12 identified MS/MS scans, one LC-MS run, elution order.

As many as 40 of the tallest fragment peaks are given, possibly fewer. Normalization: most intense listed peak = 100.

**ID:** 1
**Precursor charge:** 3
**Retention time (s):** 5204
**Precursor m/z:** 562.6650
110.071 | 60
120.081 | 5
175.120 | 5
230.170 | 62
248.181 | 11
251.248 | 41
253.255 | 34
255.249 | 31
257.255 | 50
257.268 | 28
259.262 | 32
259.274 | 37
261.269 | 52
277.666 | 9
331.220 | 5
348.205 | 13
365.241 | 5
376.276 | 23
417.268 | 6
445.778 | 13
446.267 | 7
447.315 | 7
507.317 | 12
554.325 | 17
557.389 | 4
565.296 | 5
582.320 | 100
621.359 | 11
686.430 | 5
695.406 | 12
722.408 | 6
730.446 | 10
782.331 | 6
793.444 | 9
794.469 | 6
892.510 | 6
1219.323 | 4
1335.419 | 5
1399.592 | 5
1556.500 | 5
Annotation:
- y1, 376.276
- y2, 507.317
- y3, 621.359
- y4, 722.408
- y5, 793.444
- y6, 892.510
- b1, 331.220
- b3, 582.320
- b4, 695.406
- b4^2, 348.205
- b5, 794.469
- b3-NH3, 565.296
- a2, 417.268
- a3, 554.325
- Imm-H, 110.071
- cleaved tag, 230.170
Top hit: [TMT6plex]-TNHLVVATNMK[TMT6plex]
Probability correct: 99%

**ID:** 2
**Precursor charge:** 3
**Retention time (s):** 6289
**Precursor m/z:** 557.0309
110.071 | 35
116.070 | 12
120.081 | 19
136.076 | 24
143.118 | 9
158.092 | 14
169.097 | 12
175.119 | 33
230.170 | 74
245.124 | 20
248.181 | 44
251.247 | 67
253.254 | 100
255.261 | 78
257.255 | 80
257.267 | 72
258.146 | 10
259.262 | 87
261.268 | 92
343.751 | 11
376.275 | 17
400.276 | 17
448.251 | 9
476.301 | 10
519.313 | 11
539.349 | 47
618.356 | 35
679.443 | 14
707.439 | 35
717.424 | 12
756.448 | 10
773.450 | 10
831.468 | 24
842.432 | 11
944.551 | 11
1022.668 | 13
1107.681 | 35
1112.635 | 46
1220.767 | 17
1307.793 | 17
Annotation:
- y1, 376.275
- y4, 773.450
- b2^2, 343.751
- cleaved tag, 230.170
Top hit: [TMT6plex]-K[TMT6plex]VLPPNWK[TMT6plex]
Probability correct: 90%

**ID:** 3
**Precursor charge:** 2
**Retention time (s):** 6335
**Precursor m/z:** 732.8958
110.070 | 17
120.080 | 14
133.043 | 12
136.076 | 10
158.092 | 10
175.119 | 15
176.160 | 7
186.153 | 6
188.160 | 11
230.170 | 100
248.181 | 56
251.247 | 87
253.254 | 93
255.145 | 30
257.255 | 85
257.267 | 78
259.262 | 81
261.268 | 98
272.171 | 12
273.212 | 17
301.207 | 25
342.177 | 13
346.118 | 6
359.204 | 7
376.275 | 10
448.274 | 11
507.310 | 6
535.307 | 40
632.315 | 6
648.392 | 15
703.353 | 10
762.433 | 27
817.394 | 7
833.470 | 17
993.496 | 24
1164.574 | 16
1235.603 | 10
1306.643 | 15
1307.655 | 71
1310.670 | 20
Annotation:
- y1, 175.119
- y2, 272.171
- y3, 359.204
- y5, 632.315
- y6, 703.353
- y7, 817.394
- y10, 1164.574
- b1, 301.207
- b2, 448.274
- b3, 535.307
- b4, 648.392
- b5, 762.433
- b6, 833.470
- b7, 993.496
- y1-NH3, 158.092
- y2-NH3, 255.145
- y3-NH3, 342.177
- a1, 273.212
- a3, 507.310
- int(NAC[Carbamidomethyl]), 346.118
- Imm-F, 120.080
- Imm-C(cam), 133.043
- cleaved tag, 230.170
Top hit: [TMT6plex]-AFSINAC[Carbamidomethyl]ISPR
Probability correct: 99%

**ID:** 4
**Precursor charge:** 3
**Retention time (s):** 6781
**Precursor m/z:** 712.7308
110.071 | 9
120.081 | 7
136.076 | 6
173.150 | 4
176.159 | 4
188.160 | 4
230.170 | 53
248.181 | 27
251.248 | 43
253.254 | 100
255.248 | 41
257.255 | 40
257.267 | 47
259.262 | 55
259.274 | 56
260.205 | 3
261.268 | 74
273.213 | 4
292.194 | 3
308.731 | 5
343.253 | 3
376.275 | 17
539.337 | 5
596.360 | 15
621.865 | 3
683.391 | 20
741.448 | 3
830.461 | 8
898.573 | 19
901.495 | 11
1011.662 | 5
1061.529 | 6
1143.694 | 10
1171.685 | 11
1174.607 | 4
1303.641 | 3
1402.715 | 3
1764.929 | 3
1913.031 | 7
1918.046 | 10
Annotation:
- y1, 376.275
- y2, 539.337
- y3, 596.360
- y4, 683.391
- y5, 830.461
- y6, 901.495
- y7, 1061.529
- y8, 1174.607
- y9, 1303.641
- y10, 1402.715
- b4-CH4SO, 898.573
- b5-CH4SO, 1011.662
- b6-CH4SO, 1171.685
- Imm-F, 120.081
- Imm-Y, 136.076
- cleaved tag, 230.170
Top hit: [TMT6plex]-M[Oxidation]K[TMT6plex]VELC[Carbamidomethyl]AFSGYK[TMT6plex]
Probability correct: 90%

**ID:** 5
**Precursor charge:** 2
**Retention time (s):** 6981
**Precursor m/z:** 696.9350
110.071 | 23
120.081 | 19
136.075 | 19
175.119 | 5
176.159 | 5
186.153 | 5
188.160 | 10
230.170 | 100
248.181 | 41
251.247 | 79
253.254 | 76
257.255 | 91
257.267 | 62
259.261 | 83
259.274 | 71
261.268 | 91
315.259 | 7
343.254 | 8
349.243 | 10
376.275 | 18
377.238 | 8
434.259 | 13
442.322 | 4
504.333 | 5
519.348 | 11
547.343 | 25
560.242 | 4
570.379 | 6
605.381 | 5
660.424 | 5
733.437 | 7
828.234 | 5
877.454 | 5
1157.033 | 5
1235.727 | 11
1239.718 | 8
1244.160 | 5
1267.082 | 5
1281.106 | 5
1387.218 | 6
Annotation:
- y1, 376.275
- y2, 504.333
- y3, 605.381
- y4, 733.437
- b1, 377.238
- b2, 434.259
- b3, 547.343
- b4, 660.424
- a1, 349.243
- a3, 519.348
- Imm-F, 120.081
- cleaved tag, 230.170
Top hit: [TMT6plex]-FGLIQTQK[TMT6plex]
Probability correct: 90%

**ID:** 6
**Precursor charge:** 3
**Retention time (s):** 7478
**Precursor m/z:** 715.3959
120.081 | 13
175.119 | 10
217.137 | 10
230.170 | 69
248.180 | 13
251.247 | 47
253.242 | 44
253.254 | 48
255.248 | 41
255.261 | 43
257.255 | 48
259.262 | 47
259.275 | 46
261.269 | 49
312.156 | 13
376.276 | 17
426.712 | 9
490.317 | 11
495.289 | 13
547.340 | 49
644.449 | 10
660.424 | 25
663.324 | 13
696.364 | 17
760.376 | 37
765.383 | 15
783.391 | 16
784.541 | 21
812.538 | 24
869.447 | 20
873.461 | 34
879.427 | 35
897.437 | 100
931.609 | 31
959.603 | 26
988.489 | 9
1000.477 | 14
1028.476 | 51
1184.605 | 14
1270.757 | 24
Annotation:
- y1, 376.276
- y2, 490.317
- y3, 547.340
- y4, 660.424
- b2, 495.289
- b4, 696.364
- b5, 783.391
- b6, 897.437
- b7, 1028.476
- b5-H2O, 765.383
- b6-H2O, 879.427
- a6, 869.447
- a7, 1000.477
- cleaved tag, 230.170
Top hit: [TMT6plex]-QHSNSNMVIMLIGNK[TMT6plex]
Probability correct: 99%
Probable second peptide in the scan: [TMT6plex]-GK[TMT6plex]PAFPVDLPGVAC[Carbamidomethyl]TR, charge 3, m/z 715.08; its peaks: y1 175.119, b2 644.449, y6 663.324, y7 760.376, b4 812.538, y8 873.461, b5 959.603, y9 988.489, y11 1184.605, b8 1270.757

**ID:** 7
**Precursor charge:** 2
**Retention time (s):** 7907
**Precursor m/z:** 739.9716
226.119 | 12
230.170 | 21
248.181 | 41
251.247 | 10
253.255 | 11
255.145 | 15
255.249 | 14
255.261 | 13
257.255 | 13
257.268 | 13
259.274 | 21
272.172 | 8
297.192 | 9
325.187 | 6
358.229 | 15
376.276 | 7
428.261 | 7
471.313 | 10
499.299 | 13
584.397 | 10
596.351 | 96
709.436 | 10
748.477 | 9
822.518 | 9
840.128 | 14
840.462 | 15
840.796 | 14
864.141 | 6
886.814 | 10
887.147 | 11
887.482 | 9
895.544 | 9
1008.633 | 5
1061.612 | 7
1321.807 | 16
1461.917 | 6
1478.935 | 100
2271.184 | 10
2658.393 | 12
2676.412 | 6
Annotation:
- y1, 376.276
- y5, 748.477
- y6, 895.544
- y7, 1008.633
- b1, 358.229
- b2, 471.313
- b3, 584.397
- precursor, 1478.935
- cleaved tag, 230.170
Top hit: [TMT6plex]-QIIFGTTLK[TMT6plex]
Probability correct: 90%

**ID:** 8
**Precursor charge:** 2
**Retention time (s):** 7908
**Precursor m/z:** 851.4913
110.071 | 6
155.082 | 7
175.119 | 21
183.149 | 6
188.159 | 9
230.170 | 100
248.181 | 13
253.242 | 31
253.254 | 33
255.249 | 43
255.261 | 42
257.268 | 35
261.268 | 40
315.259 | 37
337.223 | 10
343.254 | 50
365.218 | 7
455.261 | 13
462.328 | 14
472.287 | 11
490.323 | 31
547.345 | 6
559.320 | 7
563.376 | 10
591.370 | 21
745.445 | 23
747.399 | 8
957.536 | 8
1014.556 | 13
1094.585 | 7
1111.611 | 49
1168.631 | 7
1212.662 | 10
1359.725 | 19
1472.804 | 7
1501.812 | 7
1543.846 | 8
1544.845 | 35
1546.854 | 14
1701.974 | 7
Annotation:
- y1, 175.119
- y4, 472.287
- y5, 559.320
- y7, 747.399
- y9, 957.536
- y10, 1014.556
- y11, 1111.611
- y12, 1212.662
- y13, 1359.725
- b1, 343.254
- b2, 490.323
- b3, 591.370
- b5, 745.445
- y4-NH3, 455.261
- y11-NH3, 1094.585
- a1, 315.259
- a2, 462.328
- a3, 563.376
- precursor, 1701.974
- int(PG), 155.082
- int(PGPL), 365.218
- cleaved tag, 230.170
Top hit: [TMT6plex]-LFTPGPLSTSPTVR
Probability correct: 99%

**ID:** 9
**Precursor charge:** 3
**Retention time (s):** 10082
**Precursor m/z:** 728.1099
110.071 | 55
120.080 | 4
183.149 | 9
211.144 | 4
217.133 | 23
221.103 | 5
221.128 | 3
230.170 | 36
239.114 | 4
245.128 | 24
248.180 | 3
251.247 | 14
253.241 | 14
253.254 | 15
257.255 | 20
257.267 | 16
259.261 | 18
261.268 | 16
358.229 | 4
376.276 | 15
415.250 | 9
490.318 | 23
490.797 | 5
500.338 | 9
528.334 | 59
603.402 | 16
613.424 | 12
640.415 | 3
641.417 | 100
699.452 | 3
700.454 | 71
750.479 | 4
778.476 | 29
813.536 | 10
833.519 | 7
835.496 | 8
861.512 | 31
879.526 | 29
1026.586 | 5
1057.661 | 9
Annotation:
- y1, 376.276
- y2, 490.318
- y3, 603.402
- y4, 700.454
- y5, 813.536
- y7, 1057.661
- b1, 358.229
- b2, 415.250
- b3, 528.334
- b4, 641.417
- b5, 778.476
- b6, 879.526
- b7, 1026.586
- b6-H2O, 861.512
- a3, 500.338
- a4, 613.424
- a5, 750.479
- int(LP-CO), 183.149
- int(LP), 211.144
- int(PF-CO), 217.133
- int(HT-H2O), 221.103
- int(HT), 239.114
- int(PF), 245.128
- Imm-H, 110.071
- Imm-F, 120.080
- cleaved tag, 230.170
Top hit: [TMT6plex]-QGLIHTFVPFLPLNK[TMT6plex]
Probability correct: 99%

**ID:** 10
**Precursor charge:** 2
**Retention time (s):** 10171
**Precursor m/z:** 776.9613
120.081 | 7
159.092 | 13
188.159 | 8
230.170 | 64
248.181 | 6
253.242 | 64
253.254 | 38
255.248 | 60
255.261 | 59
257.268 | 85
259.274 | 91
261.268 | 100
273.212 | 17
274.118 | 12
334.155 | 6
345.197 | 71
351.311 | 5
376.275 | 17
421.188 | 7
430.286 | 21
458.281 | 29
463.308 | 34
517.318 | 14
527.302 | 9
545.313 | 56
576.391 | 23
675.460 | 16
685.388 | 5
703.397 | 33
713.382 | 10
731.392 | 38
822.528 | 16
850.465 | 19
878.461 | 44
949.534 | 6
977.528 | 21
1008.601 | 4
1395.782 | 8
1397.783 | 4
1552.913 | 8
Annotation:
- y1, 376.275
- y2, 463.308
- y3, 576.391
- y4, 675.460
- y5, 822.528
- y6, 1008.601
- b1, 345.197
- b2, 458.281
- b3, 545.313
- b4, 731.392
- b5, 878.461
- b6, 977.528
- b3-H2O, 527.302
- b4-H2O, 713.382
- a2, 430.286
- a3, 517.318
- a4, 703.397
- a5, 850.465
- a6, 949.534
- precursor, 1552.913
- int(SWF), 421.188
- Imm-F, 120.081
- Imm-W, 159.092
- cleaved tag, 230.170
Top hit: [TMT6plex]-DLSWFVISK[TMT6plex]
Probability correct: 99%

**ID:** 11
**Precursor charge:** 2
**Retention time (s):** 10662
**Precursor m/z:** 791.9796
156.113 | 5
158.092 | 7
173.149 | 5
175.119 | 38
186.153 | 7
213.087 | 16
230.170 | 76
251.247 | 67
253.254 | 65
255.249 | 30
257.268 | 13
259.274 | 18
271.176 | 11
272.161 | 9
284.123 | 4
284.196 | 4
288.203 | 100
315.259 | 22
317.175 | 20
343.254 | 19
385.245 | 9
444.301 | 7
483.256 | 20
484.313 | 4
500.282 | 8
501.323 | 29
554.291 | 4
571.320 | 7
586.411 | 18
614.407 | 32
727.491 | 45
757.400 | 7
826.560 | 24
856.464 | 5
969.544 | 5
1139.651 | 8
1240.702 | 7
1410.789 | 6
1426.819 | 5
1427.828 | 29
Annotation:
- y1, 175.119
- y2, 288.203
- y4, 500.282
- y5, 571.320
- y6, 757.400
- y7, 856.464
- y8, 969.544
- y10, 1139.651
- y11, 1240.702
- b1, 343.254
- b2, 444.301
- b3, 501.323
- b4, 614.407
- b5, 727.491
- b6, 826.560
- y1-NH3, 158.092
- y2-NH3, 271.176
- y4-NH3, 483.256
- y5-NH3, 554.291
- a1, 315.259
- a4, 586.411
- int(PD), 213.087
- int(TGI), 272.161
- int(APD), 284.123
- int(GIL), 284.196
- int(TGIL), 385.245
- cleaved tag, 230.170
Top hit: [TMT6plex]-ITGILVWAPDIR
Probability correct: 99%

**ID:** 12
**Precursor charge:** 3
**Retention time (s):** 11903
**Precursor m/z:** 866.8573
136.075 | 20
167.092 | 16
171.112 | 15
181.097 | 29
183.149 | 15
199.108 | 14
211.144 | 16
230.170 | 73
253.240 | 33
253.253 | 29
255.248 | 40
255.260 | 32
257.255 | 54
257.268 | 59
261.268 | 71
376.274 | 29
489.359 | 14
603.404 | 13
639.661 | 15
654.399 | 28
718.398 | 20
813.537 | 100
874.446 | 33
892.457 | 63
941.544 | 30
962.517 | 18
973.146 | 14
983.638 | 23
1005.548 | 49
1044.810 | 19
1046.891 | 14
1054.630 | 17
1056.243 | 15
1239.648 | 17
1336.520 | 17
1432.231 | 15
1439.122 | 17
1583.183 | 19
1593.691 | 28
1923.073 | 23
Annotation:
- y1, 376.274
- y2, 489.359
- y3, 603.404
- y5, 813.537
- y7, 983.638
- b4, 718.398
- b6, 892.457
- b7, 1005.548
- b4-CH4SO, 654.399
- b6-H2O, 874.446
- b7-CH4SO, 941.544
- b8-CH4SO, 1054.630
- cleaved tag, 230.170
Top hit: [TMT6plex]-M[Oxidation]LLDSSIIVPTVTGLPLNLK[TMT6plex]
Probability correct: 90%

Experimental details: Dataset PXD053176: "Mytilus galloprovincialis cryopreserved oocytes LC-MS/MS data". The sample was obtained from Mytilus galloprovincialis. Recorded for this sample: material: oocytes; multiplexed conditions: seawater control, DMSO 1.5 M, ethylene glycol 1.5 M, each cryoprotectant with flash freezing or monitored slow freezing; fraction: 8. enzyme=trypsin. MS used: LTQ Orbitrap Elite.